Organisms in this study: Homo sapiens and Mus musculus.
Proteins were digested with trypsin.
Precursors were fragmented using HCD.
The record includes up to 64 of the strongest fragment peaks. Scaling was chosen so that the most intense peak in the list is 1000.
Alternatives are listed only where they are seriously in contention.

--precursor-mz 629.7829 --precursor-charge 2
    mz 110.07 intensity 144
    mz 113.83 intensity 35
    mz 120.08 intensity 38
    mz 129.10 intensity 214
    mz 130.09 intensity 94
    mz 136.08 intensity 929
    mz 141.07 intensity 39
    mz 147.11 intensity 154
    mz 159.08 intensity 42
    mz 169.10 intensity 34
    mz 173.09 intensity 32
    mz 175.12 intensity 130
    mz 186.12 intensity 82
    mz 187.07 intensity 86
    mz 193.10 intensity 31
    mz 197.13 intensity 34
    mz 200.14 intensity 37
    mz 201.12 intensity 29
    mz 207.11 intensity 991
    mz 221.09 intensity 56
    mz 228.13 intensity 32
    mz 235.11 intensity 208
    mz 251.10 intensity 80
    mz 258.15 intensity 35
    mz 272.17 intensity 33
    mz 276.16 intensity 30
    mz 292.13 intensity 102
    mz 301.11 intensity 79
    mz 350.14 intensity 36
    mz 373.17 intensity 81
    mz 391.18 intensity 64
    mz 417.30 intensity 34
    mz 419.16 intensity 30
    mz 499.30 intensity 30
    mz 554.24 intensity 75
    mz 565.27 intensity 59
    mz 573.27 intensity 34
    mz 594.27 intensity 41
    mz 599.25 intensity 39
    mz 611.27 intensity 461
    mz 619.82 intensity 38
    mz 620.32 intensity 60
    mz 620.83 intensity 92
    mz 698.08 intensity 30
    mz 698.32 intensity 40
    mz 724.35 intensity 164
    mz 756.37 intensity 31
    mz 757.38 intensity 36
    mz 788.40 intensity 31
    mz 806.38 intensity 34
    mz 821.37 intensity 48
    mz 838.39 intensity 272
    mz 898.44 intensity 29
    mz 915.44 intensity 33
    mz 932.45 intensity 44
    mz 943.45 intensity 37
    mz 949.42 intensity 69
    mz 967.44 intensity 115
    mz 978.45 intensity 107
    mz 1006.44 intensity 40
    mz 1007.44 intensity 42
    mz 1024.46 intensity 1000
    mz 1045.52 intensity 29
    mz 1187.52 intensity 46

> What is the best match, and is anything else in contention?
AYGENIGYS(fo)EK [90%]

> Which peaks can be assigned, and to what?
y1 147.11; y2 276.16; y3 391.18; y4 554.24; y5 611.27; y6 724.35; y7 838.39; y8 967.44; y9 1024.46; y10 1187.52; y10 2+ 594.27; b2 235.11; b3 292.13; y1-H2O 129.10; y1-NH3 130.09; y2-H2O 258.15; y3-H2O 373.17; y7-NH3 821.37; y8-H2O 949.42; y9-H2O 1006.44; y9-NH3 1007.44; a2 207.11; internal GE-CO 159.08; internal GE 187.07; internal YG-CO 193.10; internal NI-CO 200.14; internal YG 221.09; internal NI 228.13; internal GEN 301.11; internal YGE 350.14; immonium Y 136.08

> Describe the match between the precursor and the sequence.
Compared with the calculated m/z (629.7829), the error amounts to -0.1 ppm.

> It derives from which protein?
Sodium/potassium-transporting ATPase subunit beta-1 (ATP1B1, P05026, Homo sapiens), residues 278 to 288 (shared; other genes: 1).